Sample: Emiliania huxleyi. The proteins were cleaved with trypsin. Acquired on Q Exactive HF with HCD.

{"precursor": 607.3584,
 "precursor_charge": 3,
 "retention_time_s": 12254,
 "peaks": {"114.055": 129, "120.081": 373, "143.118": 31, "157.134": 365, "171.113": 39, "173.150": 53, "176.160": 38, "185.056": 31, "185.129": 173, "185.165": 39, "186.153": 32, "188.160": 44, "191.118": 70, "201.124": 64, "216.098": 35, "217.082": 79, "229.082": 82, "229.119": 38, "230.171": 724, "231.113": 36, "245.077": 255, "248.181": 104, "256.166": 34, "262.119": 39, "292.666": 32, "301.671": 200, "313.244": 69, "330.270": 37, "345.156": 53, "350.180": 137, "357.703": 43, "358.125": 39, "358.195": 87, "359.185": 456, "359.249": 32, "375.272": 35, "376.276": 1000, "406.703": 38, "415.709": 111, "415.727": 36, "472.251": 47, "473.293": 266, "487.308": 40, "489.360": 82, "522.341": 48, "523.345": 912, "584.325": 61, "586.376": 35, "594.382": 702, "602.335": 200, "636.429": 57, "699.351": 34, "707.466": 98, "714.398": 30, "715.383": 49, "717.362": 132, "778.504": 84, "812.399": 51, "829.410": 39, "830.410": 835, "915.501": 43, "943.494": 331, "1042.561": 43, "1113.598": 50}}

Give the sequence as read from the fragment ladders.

The precursor sits at m/z 607.3584 with charge 3+, so the neutral mass is 1819.053 Da.

The y ladder begins at 19.018 (water plus a proton) and is read from the C-terminus:
y1 376.276: +357.258 = K(+229.16)
y2 523.345: +147.069 = F
y3 594.382: +71.037 = A
y4 707.466: +113.084 = L/I
y5 778.504: +71.038 = A
What is left from the last y ion to MH+: 1041.56 = a gap (residues unknown)

b series from the N-terminal end, starting value H+ (1.007):
b1 114.055: +113.048 = A with the terminal +42.01
b2 229.082: +115.027 = D
b3 358.125: +129.043 = E
b4 715.383: +357.258 = K(+229.16)
b5 830.410: +115.027 = D
b6 943.494: +113.084 = L/I
b7 1042.561: +99.067 = V
b8 1113.598: +71.037 = A

The match is [+42.0106]-ADEK[+229.1629]DLVAIAFK[+229.1629] (calculated mass 1819.050 Da). These steps cannot tell L from I.

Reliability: firm, 99%
Peak labels: {"376.28": "y1", "523.35": "y2", "594.38": "y3", "707.47": "y4", "778.50": "y5", "114.06": "b1", "229.08": "b2", "358.13": "b3", "715.38": "b4", "358.20": "b4^2+", "830.41": "b5", "415.71": "b5^2+", "943.49": "b6", "472.25": "b6^2+", "1042.56": "b7", "1113.60": "b8", "359.25": "y1-17", "812.40": "b5-18", "406.70": "b5-18^2+", "915.50": "a6", "143.12": "int VA-28", "157.13": "int AI-28", "171.11": "int VA", "185.13": "int AI", "201.12": "int DL-28", "217.08": "int DE-28", "229.12": "int DL", "245.08": "int DE", "256.17": "int AIA", "473.29": "int K[+229.1629]D", "487.31": "int EK[+229.1629]", "584.33": "int DEK[+229.1629]-18", "586.38": "int K[+229.1629]DL", "602.34": "int DEK[+229.1629]", "717.36": "int DEK[+229.1629]D", "120.08": "F immonium", "230.17": "intact tag"}